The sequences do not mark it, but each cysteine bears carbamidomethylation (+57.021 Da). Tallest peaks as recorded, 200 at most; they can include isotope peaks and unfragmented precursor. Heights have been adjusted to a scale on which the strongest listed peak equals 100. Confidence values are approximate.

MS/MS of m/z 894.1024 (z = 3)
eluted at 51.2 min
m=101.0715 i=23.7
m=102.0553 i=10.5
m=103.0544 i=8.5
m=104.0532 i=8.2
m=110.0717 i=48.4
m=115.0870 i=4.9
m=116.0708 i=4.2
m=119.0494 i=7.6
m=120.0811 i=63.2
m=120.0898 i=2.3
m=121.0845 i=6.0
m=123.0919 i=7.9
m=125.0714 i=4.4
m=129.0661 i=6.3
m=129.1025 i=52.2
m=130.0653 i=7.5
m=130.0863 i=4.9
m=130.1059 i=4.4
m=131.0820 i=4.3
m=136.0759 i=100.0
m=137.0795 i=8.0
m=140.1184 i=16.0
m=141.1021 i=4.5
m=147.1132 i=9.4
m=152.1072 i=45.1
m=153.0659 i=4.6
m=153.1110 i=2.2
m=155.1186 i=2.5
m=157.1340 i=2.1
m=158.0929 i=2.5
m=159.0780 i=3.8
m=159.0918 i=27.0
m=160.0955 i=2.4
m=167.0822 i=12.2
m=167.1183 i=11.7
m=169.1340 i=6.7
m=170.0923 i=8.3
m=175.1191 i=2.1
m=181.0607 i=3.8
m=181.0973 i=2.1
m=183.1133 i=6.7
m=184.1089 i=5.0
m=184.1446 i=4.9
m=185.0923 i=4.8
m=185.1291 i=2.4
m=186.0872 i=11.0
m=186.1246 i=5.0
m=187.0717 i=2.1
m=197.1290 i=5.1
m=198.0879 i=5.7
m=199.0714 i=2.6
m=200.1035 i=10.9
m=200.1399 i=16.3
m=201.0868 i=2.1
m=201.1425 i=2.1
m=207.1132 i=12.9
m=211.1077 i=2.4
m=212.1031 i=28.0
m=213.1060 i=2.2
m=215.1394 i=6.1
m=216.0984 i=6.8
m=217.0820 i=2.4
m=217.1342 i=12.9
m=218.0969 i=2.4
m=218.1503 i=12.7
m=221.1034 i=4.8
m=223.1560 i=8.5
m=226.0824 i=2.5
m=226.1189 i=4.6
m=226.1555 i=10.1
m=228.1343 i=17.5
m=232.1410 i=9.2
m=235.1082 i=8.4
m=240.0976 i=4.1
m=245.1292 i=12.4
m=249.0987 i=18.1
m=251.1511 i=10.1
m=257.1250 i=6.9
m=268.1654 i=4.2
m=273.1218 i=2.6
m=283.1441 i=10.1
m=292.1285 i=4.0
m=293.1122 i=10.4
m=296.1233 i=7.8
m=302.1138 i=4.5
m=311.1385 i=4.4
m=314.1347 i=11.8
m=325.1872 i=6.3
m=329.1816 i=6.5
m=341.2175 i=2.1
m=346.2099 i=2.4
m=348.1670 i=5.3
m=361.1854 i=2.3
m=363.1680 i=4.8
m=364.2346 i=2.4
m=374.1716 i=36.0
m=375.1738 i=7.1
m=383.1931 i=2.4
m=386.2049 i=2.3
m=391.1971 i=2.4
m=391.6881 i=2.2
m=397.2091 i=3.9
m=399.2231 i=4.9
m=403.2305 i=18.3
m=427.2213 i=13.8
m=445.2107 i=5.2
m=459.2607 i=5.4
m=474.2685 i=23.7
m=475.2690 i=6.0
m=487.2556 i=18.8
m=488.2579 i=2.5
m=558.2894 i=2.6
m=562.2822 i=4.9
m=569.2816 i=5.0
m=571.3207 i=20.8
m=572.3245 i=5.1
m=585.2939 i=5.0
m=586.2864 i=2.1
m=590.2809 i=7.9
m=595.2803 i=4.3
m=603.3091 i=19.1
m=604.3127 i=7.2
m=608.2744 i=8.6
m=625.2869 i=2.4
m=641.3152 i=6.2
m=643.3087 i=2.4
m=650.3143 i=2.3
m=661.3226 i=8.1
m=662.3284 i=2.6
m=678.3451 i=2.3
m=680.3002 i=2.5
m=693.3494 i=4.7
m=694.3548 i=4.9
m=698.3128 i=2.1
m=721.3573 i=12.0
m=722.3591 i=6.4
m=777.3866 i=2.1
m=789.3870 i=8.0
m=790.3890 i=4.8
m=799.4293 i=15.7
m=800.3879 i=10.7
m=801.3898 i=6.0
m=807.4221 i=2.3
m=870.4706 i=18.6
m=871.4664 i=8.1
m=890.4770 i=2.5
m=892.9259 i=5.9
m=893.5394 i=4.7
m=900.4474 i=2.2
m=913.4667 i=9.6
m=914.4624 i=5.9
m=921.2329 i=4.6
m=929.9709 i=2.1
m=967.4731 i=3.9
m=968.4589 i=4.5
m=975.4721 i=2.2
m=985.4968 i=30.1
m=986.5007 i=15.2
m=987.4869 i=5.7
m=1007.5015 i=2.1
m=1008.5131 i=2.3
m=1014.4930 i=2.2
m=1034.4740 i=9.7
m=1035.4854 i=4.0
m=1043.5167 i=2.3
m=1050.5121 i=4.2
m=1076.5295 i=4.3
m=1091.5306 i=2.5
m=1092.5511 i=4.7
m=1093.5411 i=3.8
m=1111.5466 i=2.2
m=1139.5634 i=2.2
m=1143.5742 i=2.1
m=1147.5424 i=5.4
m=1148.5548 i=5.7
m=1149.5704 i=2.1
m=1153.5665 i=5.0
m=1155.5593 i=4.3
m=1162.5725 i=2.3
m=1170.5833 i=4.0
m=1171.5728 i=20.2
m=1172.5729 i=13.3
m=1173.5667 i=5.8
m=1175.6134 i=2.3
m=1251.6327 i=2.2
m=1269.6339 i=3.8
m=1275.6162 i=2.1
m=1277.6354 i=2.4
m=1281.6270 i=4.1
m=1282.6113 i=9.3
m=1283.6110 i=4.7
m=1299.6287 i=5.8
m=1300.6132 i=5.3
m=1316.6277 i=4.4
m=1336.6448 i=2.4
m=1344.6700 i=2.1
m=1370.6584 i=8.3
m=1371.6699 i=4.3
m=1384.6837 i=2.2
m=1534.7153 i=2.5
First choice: YAPFEIPSEIYAQWDAK[Crotonyl]EAGQAK
How sure: confident
Modifications: crotonylation on K17 | Precursor mass error: -0.1 ppm | Matched intensity: 49% | Bond coverage: 14 of 22 | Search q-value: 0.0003 | Protein match: Transketolase 1 (tktA, P27302) | Residues: 281-303 | Organism: Escherichia coli | Measured neutral mass: 2679.285 Da | Residues whose order the peaks leave open: Y1-A2, P3-E5, P7-A12
Annotation:
101.0715	immonium Q
102.0553	immonium E
120.0811	immonium F
121.0845	immonium F isotope
129.1025	y1-H2O
130.0863	y1-NH3
130.1059	y1-H2O isotope
136.0759	immonium Y
137.0795	immonium Y isotope
147.1132	y1
159.0918	immonium W
160.0955	immonium W isotope
200.1399	y2-H2O
201.1425	y2-H2O isotope
207.1132	a2
218.1503	y2
235.1082	b2
257.1250	internal AGQ
296.1233	internal PSE-H2O
314.1347	internal PSE
329.1816	y3-NH3
346.2099	y3
363.1680	internal YAQ
374.1716	internal PFE
375.1738	internal PFE isotope
383.1931	internal DAK[Crotonyl]
386.2049	y4-NH3
397.2091	internal AK[Crotonyl]E
403.2305	y4
427.2213	y8-NH3++
445.2107	internal APFE
474.2685	y5
475.2690	y5 isotope
487.2556	internal PFEI
488.2579	internal PFEI isotope
586.2864	y10++
590.2809	internal PSEIY
603.3091	y6
604.3127	y6 isotope
608.2744	b5
641.3152	y11-H2O++
661.3226	internal PSEIYA
662.3284	internal PSEIYA isotope
721.3573	b6
722.3591	b6 isotope
799.4293	y7
870.4706	y8
871.4664	y8 isotope
985.4968	y9
986.5007	y9 isotope
1153.5665	y10-H2O
1171.5728	y10
1172.5729	y10 isotope
1173.5667	y10 2nd isotope
1281.6270	y11-H2O
1282.6113	y11-NH3
1283.6110	y11-NH3 isotope
1299.6287	y11

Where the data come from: The sample derives from Escherichia coli. Conditions of this sample: material: whole-cell protein; genotype: wild type; extract: crotonyl-lysine peptide enrichment. Digestion was done with trypsin. Instrument: Q Exactive (fragmentation by HCD).